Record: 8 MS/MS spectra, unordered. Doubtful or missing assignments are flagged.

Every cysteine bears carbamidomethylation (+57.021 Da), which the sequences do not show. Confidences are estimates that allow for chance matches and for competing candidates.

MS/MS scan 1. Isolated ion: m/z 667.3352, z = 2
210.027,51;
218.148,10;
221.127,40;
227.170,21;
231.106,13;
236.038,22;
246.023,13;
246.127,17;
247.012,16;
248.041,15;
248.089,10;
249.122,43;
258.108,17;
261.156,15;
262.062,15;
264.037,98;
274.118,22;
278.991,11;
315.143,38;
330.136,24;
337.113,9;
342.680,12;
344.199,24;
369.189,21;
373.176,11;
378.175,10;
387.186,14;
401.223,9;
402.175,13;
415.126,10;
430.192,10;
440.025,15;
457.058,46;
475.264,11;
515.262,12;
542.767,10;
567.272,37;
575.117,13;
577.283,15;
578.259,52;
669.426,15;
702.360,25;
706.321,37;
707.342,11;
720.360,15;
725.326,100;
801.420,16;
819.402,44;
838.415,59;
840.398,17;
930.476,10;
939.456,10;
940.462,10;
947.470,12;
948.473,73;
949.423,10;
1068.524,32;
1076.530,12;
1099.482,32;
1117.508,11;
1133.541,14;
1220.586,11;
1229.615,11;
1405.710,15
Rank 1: ISWQIESDDLK, 0.90
Precursor error: -0.2 ppm
Source protein: Altered inheritance of mitochondria protein 23, mitochondrial (AIM23, P47015)
Peak annotations: y7 = 819.402, y6 = 706.321, y9 2+ = 567.272, b3-H2O = 369.189, y5 = 577.283, y9 = 1133.541, b4 = 515.262, y8 = 947.470, y10 = 1220.586

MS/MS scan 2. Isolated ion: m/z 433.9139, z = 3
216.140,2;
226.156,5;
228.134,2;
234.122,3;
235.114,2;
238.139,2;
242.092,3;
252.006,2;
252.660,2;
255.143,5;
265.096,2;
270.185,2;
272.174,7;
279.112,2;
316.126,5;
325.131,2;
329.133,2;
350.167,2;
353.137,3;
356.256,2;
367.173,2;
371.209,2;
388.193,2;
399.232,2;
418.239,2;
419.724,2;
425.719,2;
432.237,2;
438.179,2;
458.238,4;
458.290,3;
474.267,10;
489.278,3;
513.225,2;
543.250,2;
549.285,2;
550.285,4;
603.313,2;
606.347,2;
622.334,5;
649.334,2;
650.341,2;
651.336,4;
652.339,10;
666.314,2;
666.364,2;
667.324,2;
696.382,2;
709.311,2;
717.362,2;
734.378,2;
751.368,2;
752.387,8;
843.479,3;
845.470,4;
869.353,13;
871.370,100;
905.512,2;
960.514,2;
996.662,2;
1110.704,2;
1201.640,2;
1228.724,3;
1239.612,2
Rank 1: VLQIIDESNLR, 0.60
Peak annotations: y4 = 489.278, y6 2+ = 367.173

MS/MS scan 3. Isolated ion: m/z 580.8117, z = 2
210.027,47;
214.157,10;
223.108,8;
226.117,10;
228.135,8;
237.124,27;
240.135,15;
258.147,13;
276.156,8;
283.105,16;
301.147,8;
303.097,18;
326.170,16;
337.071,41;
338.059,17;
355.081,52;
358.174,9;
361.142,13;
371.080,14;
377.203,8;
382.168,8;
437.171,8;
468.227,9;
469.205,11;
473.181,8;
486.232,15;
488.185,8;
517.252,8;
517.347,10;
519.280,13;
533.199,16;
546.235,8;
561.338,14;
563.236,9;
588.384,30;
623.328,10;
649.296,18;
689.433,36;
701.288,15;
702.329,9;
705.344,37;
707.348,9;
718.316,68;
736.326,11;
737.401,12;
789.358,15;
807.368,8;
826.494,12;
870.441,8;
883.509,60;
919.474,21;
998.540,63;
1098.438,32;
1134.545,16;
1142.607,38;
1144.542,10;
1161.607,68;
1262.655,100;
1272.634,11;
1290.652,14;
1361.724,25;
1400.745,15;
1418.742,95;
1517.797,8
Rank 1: QITIGEAATEK, 0.90
Precursor error: +0.3 ppm
Source protein: C-1-tetrahydrofolate synthase, mitochondrial (MIS1, P09440)
Peak annotations: y7 = 705.344, y9 = 919.474, b3-NH3 = 326.170, y2-H2O = 258.147, y5 = 519.280, a2 = 214.157, y3 = 377.203, y2 = 276.156

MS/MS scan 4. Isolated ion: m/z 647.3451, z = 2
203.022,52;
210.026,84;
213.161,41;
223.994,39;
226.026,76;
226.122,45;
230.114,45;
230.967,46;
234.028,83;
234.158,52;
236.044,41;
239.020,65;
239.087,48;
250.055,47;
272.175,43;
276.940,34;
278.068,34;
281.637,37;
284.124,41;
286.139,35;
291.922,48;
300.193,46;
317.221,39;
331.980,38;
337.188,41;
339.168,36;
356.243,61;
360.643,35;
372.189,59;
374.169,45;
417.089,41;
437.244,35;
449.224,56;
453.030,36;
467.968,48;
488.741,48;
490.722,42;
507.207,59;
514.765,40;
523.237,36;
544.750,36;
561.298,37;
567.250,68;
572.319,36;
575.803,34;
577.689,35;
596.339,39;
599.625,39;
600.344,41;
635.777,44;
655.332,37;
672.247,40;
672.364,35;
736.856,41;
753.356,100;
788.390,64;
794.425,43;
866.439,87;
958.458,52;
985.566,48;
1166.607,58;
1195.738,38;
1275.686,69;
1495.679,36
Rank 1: VVTQLSVM[Oxidation]SASR, 0.90
Precursor error: -0.1 ppm
Source protein: Large ribosomal subunit protein mL40 (MRPL28, P36527)
Peak annotations: y7 = 753.356, y8 = 866.439, y5 = 567.250, y9-H2O 2+ = 488.741, b3 = 300.193

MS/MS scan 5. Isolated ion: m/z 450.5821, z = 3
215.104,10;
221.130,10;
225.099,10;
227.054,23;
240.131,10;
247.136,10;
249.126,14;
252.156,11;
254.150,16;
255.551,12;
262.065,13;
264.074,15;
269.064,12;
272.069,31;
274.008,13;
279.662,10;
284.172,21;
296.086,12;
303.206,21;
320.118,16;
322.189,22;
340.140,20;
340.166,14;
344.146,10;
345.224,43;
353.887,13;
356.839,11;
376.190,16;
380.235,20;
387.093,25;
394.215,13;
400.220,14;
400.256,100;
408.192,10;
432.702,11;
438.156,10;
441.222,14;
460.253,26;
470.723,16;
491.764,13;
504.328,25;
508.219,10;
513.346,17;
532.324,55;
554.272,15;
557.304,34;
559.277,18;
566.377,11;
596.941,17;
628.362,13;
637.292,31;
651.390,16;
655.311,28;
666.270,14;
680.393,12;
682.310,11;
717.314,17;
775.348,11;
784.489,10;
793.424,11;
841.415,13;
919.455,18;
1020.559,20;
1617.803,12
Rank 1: RYLVFNPDGLR, 0.90
Precursor error: -0.5 ppm
Source protein: Increased recombination centers protein 19 (IRC19, Q07843)
Peak annotations: b4 = 532.324, y3 = 345.224, y5 = 557.304, y4 = 460.253, a4 = 504.328

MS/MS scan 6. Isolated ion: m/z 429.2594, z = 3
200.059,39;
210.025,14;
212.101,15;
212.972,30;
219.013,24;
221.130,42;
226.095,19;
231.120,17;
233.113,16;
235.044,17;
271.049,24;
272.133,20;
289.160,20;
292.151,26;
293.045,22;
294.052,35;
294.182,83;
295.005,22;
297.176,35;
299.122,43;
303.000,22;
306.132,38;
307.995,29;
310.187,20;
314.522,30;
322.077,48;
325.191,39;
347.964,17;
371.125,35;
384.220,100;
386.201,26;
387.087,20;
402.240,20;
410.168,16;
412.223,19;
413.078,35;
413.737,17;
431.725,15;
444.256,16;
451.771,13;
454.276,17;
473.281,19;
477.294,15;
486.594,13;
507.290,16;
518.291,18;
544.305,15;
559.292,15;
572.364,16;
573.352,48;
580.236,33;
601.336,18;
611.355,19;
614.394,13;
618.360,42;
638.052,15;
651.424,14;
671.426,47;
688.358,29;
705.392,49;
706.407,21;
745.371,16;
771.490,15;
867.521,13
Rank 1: TFGIPVVVAINR, 0.90
Precursor error: +0.7 ppm
Source protein: C-1-tetrahydrofolate synthase, mitochondrial (MIS1, P09440)
Peak annotations: y6 = 671.426, a2 = 221.130, y2 = 289.160, y3 = 402.240, y2-NH3 = 272.133, y4 = 473.281

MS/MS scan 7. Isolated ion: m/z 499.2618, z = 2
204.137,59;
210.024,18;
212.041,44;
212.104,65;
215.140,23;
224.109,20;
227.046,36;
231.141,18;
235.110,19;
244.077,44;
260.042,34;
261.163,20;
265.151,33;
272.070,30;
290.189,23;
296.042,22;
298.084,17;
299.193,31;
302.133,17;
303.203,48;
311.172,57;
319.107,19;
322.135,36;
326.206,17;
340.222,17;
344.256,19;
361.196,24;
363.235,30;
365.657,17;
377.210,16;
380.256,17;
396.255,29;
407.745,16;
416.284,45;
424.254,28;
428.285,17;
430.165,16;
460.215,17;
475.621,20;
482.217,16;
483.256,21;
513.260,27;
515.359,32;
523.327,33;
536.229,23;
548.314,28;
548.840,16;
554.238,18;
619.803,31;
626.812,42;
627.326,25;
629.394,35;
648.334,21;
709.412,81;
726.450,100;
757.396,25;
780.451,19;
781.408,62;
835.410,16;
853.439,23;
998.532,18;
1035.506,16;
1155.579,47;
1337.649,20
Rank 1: [Gln->pyro-Glu]-QCPNVLVGK, 0.99
Precursor error: +2.8 ppm
Source protein: Large ribosomal subunit protein mL58 (MRPL20, P22354)
Peak annotations: y7 = 726.450, y7-NH3 = 709.412, y2 = 204.137, internal-PNV = 311.172, y3 = 303.203, y4 = 416.284, a2 = 244.077, y6 = 629.394, internal-PNVLV = 523.327, y5 = 515.359, b2 = 272.070, internal-PNVL = 424.254

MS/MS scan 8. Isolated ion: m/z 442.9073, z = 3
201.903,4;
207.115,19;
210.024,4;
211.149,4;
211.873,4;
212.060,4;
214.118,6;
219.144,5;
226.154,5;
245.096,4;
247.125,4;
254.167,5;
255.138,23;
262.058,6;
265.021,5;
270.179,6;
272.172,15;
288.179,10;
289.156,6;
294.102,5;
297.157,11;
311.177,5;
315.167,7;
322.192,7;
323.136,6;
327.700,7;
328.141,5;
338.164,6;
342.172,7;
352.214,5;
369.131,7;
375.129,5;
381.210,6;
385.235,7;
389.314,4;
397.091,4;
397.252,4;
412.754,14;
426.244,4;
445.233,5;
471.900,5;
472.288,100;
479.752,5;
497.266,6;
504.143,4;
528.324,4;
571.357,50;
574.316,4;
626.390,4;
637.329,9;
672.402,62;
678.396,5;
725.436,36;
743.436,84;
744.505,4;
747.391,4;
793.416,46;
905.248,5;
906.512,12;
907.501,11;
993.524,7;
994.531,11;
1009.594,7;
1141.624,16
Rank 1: VSFSIDDFKIR, 0.90
Precursor error: +1.6 ppm
Source protein: Putative COX1/OXI3 intron 2 protein (AI2, P03876)
Peak annotations: y6 = 793.416, y7 = 906.512, y8 = 993.524, y8 2+ = 497.266, y5 = 678.396, y7-NH3 2+ = 445.233

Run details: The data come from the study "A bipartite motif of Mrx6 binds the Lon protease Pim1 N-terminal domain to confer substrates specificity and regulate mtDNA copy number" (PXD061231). The sample was taken from Saccharomyces cerevisiae. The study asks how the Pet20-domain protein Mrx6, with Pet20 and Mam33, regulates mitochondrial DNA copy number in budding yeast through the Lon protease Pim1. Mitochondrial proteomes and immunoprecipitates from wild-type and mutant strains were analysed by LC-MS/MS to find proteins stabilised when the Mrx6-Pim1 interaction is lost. Digestion: trypsin. Analysis was carried out on impact II. Peaks come from MaxQuant's processed lists, in which most multiply charged fragments are given as 1+.